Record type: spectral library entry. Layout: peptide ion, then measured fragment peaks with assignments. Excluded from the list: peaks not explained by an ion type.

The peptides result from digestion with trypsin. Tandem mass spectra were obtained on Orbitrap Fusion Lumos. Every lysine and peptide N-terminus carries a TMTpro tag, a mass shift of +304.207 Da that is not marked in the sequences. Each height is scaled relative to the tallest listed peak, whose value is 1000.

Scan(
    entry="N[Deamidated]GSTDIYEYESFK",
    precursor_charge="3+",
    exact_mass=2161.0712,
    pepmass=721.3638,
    mz=[136.075, 265.118, 275.102, 293.113, 305.214, 362.134, 380.144, 420.241, 451.320, 477.262, 564.296, 598.388, 647.331, 665.342, 667.406, 685.419, 762.358, 780.368, 796.452, 814.463, 865.459, 893.452, 977.524, 1028.515, 1056.515, 1106.570, 1157.564, 1185.557],
    intensity=[524, 126, 32, 280, 67, 42, 26, 163, 526, 39, 56, 338, 40, 32, 24, 508, 29, 1000, 53, 185, 46, 777, 111, 26, 162, 32, 31, 268],
    annotation=["Imm-Y", "int YE-CO", "int YE-H2O", "int YE", "whole tag", "int YES-H2O", "int YES", "b1", "y1", "b2", "b3", "y2", "b4-H2O", "b4", "y3-H2O", "y3", "b5-H2O", "b5", "y4-H2O", "y4", "a6", "b6", "y5", "a7", "b7", "y6", "a8", "b8"]
)
Match confidence: almost certain, 99%

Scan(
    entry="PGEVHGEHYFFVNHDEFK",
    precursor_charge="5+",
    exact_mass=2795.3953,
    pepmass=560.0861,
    mz=[110.071, 120.081, 136.075, 252.109, 253.093, 283.143, 305.214, 306.119, 311.137, 324.129, 367.134, 383.198, 412.732, 437.552, 441.244, 451.320, 459.288, 490.262, 505.764, 547.283, 574.293, 588.332, 596.817, 598.387, 655.825, 670.350, 687.398, 690.663, 709.420, 727.430, 729.362, 743.885, 802.894, 824.459, 842.457, 852.430, 909.446, 1010.520],
    intensity=[712, 405, 599, 74, 80, 115, 202, 42, 50, 120, 44, 54, 100, 81, 129, 602, 205, 230, 542, 146, 1000, 642, 144, 473, 244, 207, 306, 75, 72, 275, 215, 140, 131, 112, 282, 52, 61, 223],
    annotation=["Imm-H", "Imm-F", "Imm-Y", "int NH", "int HD", "int YF-CO", "whole tag", "int HGE-H2O", "int YF", "int HGE", "int NHD", "b8^3", "b5^2", "b9^3", "b6^2", "y1", "b2", "y5^2", "b7^2", "y6^2", "b8^2", "b3", "y7^2", "y2", "b9^2", "y8^2", "b4", "b15^3", "y3-H2O", "y3", "b10^2", "y9^2", "b11^2", "b5", "y4", "b12^2", "b13^2", "b7"]
)
Match confidence: almost certain, 99%

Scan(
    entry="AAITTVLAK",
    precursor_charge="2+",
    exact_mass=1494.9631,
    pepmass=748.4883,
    mz=[305.214, 348.255, 376.251, 419.296, 447.289, 451.320, 522.357, 532.380, 560.372, 635.440, 661.421, 734.509, 744.458, 762.467, 833.543, 835.557, 843.524, 861.538, 936.603, 974.622, 1045.659, 1049.694, 1120.723],
    intensity=[431, 146, 693, 111, 810, 1000, 529, 102, 707, 824, 392, 230, 279, 503, 76, 262, 515, 605, 460, 533, 274, 91, 190],
    annotation=["whole tag", "a1", "b1", "a2", "b2", "y1", "y2", "a3", "b3", "y3", "b4", "y4", "b5-H2O", "b5", "a6", "y5", "b6-H2O", "b6", "y6", "b7", "b8", "y7", "y8"]
)
Match confidence: almost certain, 99%

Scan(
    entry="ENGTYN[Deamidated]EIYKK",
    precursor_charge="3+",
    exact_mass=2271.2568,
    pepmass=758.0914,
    mz=[442.312, 451.319, 548.298, 580.392, 644.907, 706.364, 862.989, 869.428, 984.455, 1113.508],
    intensity=[284, 1000, 291, 304, 991, 369, 324, 460, 758, 404],
    annotation=["y2^2", "y1", "b2", "y4^2", "y5^2", "b4", "y9^2", "b5", "b6", "b7"]
)
Match confidence: almost certain, 99%

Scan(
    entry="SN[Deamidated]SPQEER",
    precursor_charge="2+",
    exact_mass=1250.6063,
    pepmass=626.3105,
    mz=[175.119, 304.161, 355.161, 392.246, 433.202, 507.272, 576.296, 594.306, 617.302, 641.289, 658.315, 727.336, 728.321, 745.346, 819.417, 860.375, 920.459, 948.461],
    intensity=[160, 301, 53, 38, 36, 303, 39, 223, 56, 44, 125, 37, 59, 1000, 68, 57, 27, 92],
    annotation=["y1", "y2", "int PQE", "b1", "y3", "b2", "b3-H2O", "b3", "p-H2O^2", "y5-NH3", "y5", "y6-H2O", "y6-NH3", "y6", "b5", "y7", "a6", "b6"]
)
Match confidence: almost certain, 99%